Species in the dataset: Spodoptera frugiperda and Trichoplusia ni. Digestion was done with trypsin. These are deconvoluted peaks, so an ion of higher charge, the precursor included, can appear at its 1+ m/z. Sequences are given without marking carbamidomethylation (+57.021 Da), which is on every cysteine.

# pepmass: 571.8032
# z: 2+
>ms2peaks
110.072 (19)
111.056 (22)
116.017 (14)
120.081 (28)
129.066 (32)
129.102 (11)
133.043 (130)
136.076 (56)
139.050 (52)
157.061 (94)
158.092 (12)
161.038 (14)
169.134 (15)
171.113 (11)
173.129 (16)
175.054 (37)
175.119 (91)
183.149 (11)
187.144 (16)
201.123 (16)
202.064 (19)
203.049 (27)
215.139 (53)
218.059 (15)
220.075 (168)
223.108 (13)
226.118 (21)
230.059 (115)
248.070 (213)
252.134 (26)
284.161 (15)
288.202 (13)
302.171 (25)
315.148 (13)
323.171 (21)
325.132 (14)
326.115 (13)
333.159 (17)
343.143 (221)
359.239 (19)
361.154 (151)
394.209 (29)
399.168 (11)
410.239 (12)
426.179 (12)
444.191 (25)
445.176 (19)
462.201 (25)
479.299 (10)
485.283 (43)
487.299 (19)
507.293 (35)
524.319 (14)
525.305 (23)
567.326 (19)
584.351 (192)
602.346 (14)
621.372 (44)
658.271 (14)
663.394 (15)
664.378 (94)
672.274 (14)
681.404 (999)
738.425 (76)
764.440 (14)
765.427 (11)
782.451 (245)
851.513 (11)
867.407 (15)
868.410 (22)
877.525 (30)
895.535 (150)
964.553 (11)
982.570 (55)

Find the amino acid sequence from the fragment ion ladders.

The neutral mass of the precursor (m/z 571.8032, 2+) is 1141.592 Da.

y series read C-terminus first; origin at water plus a proton (19.018):
y1 175.119: +156.101 = R
y2 288.202: +113.083 = L/I
y3 359.239: +71.037 = A
y4 487.299: +128.060 = Q
y5 584.351: +97.052 = P
y6 681.404: +97.053 = P
y7 782.451: +101.047 = T
y8 895.535: +113.084 = L/I
y9 982.570: +87.035 = S
Delta mass, final y ion to intact peptide (MH+): 160.03 = C(+57.02)

Here is the b series, read from the N-terminus and starting from a proton (1.007):
b2 248.070: +247.063 = maybe C(+57.02) + S; order not shown
b3 361.154: +113.084 = L/I
b4 462.201: +101.047 = T

Peptide match CSLTPPQALR; calc. mass 1141.591 Da. Caveat: nothing in these steps tells L from I.

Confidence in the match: very high
Ion assignments:
a1: 133.043
y1-NH3: 158.092
int(SL-CO): 173.129
y1: 175.119
int(LT-CO): 187.144
int(SL): 201.123
int(LT): 215.139
a2: 220.075
int(PQ): 226.118
b2-H2O: 230.059
b2: 248.070
int(SLT-H2O): 284.161
y2: 288.202
int(SLT): 302.171
int(PPQ): 323.171
a3: 333.159
b3-H2O: 343.143
y3: 359.239
b3: 361.154
int(PPQA): 394.209
int(PQAL): 410.239
b4-H2O: 444.191
b4: 462.201
y4: 487.299
int(PPQAL): 507.293
y5-NH3: 567.326
y5: 584.351
y6-NH3: 664.378
y6: 681.404
y7-H2O: 764.440
y7-NH3: 765.427
y7: 782.451
y8-H2O: 877.525
y8: 895.535
y9-H2O: 964.553
y9: 982.570